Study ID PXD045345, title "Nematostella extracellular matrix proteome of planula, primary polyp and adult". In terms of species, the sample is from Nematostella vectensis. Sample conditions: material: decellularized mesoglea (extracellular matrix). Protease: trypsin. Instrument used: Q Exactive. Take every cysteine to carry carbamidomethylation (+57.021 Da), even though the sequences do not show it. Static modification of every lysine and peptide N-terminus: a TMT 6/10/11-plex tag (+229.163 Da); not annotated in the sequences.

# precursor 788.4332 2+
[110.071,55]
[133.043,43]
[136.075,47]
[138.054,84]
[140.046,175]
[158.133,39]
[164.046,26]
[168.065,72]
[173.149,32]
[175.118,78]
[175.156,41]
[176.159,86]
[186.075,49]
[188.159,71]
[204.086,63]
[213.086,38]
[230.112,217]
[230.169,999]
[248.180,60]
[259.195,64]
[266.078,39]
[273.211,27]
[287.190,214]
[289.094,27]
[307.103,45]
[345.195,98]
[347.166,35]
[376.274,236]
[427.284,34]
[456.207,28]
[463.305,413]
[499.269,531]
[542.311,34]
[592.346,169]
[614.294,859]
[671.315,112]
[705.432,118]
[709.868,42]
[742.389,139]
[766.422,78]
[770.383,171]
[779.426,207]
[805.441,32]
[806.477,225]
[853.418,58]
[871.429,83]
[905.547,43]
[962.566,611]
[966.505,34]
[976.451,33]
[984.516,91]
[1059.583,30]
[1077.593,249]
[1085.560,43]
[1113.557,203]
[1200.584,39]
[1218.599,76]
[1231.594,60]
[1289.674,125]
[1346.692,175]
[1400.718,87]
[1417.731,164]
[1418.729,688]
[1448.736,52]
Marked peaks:
m/z 230.169: intact tag
m/z 614.294: b4
m/z 962.566: y7
m/z 499.269: b3
m/z 463.305: y2
m/z 1077.593: y8
m/z 376.274: y1
m/z 806.477: y5
m/z 287.190: b1
m/z 779.426: prec-H2O^2
m/z 1113.557: b9
m/z 770.383: b6
m/z 592.346: y3
m/z 742.389: a6
m/z 1289.674: y10
m/z 705.432: y4
m/z 671.315: b5
m/z 984.516: b8
m/z 871.429: b7
m/z 259.195: a1
m/z 853.418: b7-H2O
m/z 905.547: y6
m/z 1085.560: a9
m/z 1200.584: b10
m/z 213.086: int. PD
m/z 966.505: b8-H2O
m/z 1059.583: y8-H2O
Assignment: GPDDGVTLESK
Est. probability: 0.99
Mods: only the fixed ones
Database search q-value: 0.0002
Source protein: 18 kDa Sin3-associated polypeptide (NEMVEDRAFT_v1g226633, A7RY60)
Position in protein: 111-121
Protein's organism: Nematostella vectensis
Observed mass: 1574.852 Da